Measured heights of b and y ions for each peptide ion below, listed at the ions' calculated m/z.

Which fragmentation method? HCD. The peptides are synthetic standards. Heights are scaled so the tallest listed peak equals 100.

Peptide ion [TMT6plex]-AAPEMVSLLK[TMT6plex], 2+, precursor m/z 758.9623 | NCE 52
301.207	100	b1+
372.244	44	b2+
376.276	19	y1+
469.297	4	b3+
489.360	8	y2+
598.340	31	b4+
602.444	2	y3+
689.476	3	y4+
729.380	10	b5+
828.449	2	b6+
915.481	1	b7+

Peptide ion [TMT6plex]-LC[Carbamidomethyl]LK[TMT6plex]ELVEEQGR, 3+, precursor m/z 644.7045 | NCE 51
175.119	100	y1+
232.140	35	y2+
343.254	76	b1+
360.199	71	y3+
487.317	58	b4++
489.242	49	y4+
503.285	97	b2+
551.838	95	b5++
608.380	29	b6++
616.369	37	b3+
618.284	23	y5+
657.915	9	b7++
717.353	18	y6+
722.436	4	b8++
830.437	34	y7+
959.479	15	y8+

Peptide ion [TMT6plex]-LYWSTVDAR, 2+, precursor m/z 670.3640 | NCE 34
175.119	10	y1+
246.156	100	y2+
343.254	14	b1+
361.183	1	y3+
506.318	7	b2+
648.331	2	y6+
692.397	3	b3+
779.429	2	b4+
834.410	2	y7+
880.477	2	b5+
997.474	2	y8+
1094.572	8	b7+

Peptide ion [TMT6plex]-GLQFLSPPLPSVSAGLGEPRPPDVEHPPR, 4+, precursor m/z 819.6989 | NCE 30
506.283	6	y4+
528.334	11	b3+
648.844	17	y11++
675.403	19	b4+
698.696	11	y20+++
734.394	6	y6+
741.876	8	y13++
788.487	19	b5+
801.092	100	y23+++
826.929	14	y15++
862.447	8	y16++
875.519	64	b6+
905.963	19	y17++
955.498	6	y18++
999.014	8	y19++
1043.527	3	y9+
1047.540	69	y20++
1104.082	6	y21++
1152.608	31	y22++
1182.708	11	b9+
1201.135	19	y23++
1244.651	8	y24++